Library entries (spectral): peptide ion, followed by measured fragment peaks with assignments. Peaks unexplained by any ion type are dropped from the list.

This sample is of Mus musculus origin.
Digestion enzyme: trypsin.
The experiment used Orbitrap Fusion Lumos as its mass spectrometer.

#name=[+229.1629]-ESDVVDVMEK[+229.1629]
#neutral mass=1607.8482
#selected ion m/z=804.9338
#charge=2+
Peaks
- 230.1705;1000 = intact tag
- 359.2134;200 = b1
- 376.2765;547 = y1
- 505.3194;157 = y2
- 561.2725;439 = b3
- 636.3590;117 = y3
- 660.3418;131 = b4
- 874.4368;403 = b6
- 973.5059;74 = b7
- 1104.5514;68 = b8
Confidence: 0.99

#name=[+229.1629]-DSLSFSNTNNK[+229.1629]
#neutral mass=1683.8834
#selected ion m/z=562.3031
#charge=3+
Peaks
- 120.0811;941 = F immonium
- 188.1035;31 = internal NT-CO
- 198.0878;69 = internal NT-H2O
- 202.0827;48 = internal SN
- 207.1133;86 = internal SF-CO
- 216.0984;72 = internal NT
- 217.0977;33 = internal SF-H2O
- 230.1708;763 = intact tag
- 235.1082;37 = internal SF
- 345.1980;181 = b1
- 376.2768;448 = y1
- 404.2351;108 = a2
- 432.2301;434 = b2
- 473.2930;109 = y2-NH3
- 490.3199;502 = y2
- 517.3197;224 = a3
- 527.3041;48 = b3-H2O
- 545.3146;577 = b3
- 587.3366;130 = y3-NH3
- 604.3600;435 = y3
- 614.3361;616 = b4-H2O
- 632.3467;1000 = b4
- 688.3849;57 = y4-NH3
- 705.4111;130 = y4
- 751.4203;232 = a5
- 761.4048;131 = b5-H2O
- 779.4154;253 = b5
- 802.4276;68 = y5-NH3
- 819.4545;36 = y5
- 838.4523;77 = a6
- 848.4367;162 = b6-H2O
- 866.4473;157 = b6
- 889.4596;53 = y6-NH3
- 980.4899;93 = b7
Confidence: 0.99

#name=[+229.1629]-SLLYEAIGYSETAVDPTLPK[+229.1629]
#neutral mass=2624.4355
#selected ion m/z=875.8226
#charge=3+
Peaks
- 136.0759;292 = Y immonium
- 173.0925;46 = internal TA
- 181.0973;105 = internal PT-H2O
- 185.0925;30 = internal DP-CO
- 193.0975;44 = internal GY-CO
- 199.1079;76 = internal PT
- 213.0876;30 = internal DP
- 217.0821;55 = internal SE
- 221.0923;40 = internal GY
- 230.1705;334 = intact tag
- 251.1021;31 = internal YS
- 317.2030;60 = b1
- 376.2764;228 = y1
- 430.2865;112 = b2
- 473.3291;1000 = y2
- 543.3710;194 = b3
- 586.4129;83 = y3
- 687.4587;41 = y4
- 706.4351;178 = b4
- 784.5140;273 = y5
- 807.4814;30 = a5
- 835.4774;434 = b5
- 878.5195;52 = a6
- 899.5400;74 = y6
- 906.5143;542 = b6
- 1019.5992;134 = b7
- 1076.6191;196 = b8
- 1239.6794;44 = b9
Confidence: 0.99

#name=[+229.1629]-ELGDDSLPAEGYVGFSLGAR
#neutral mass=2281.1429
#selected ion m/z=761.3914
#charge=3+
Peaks
- 120.0809;134 = F immonium
- 136.0759;403 = Y immonium
- 141.1025;469 = internal PA-CO
- 158.0926;160 = y1-NH3
- 169.0973;502 = internal PA
- 175.1192;372 = y1
- 201.1239;80 = internal SL
- 230.1703;421 = intact tag
- 240.0980;118 = internal AEG-H2O
- 258.1089;89 = internal AEG
- 286.1514;88 = y3-NH3
- 298.1398;240 = internal PAE
- 303.1776;132 = y3
- 331.2187;115 = a1
- 350.1357;69 = internal EGY
- 355.1618;165 = internal PAEG
- 359.2132;235 = b1
- 472.2970;181 = b2
- 503.2948;120 = y5
- 529.3188;94 = b3
- 644.3457;377 = b4
- 650.3624;153 = y6
- 662.3346;71 = y13++
- 707.3835;782 = y7
- 759.3727;1000 = b5
- 806.4521;321 = y8
- 818.4108;213 = a6
- 828.3936;499 = b6-H2O
- 846.4045;947 = b6
- 931.4932;405 = a7
- 941.4772;205 = b7-H2O
- 959.4882;702 = b7
- 969.5136;119 = y9
- 1026.5371;528 = y10
- 1155.5801;183 = y11
- 1226.6165;117 = y12
- 1227.6168;155 = y12 13C
- 1323.6686;218 = y13
- 1324.6724;246 = y13 13C
Confidence: 0.99

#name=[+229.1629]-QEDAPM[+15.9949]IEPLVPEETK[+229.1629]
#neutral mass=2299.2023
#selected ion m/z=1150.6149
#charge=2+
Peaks
- 211.1438;120 = internal PL
- 230.1706;787 = intact tag
- 245.0960;178 = internal PM[+15.9949]
- 358.1802;126 = internal PM[+15.9949]I
- 358.2296;456 = b1
- 376.2762;343 = y1
- 477.3244;292 = y2
- 487.2728;198 = b2
- 602.2995;930 = b3
- 606.3654;205 = y3
- 673.3355;300 = b4
- 832.4625;1000 = y5
- 853.4276;164 = b6-CH4SO
- 1095.5541;189 = b8-CH4SO
Confidence: 0.99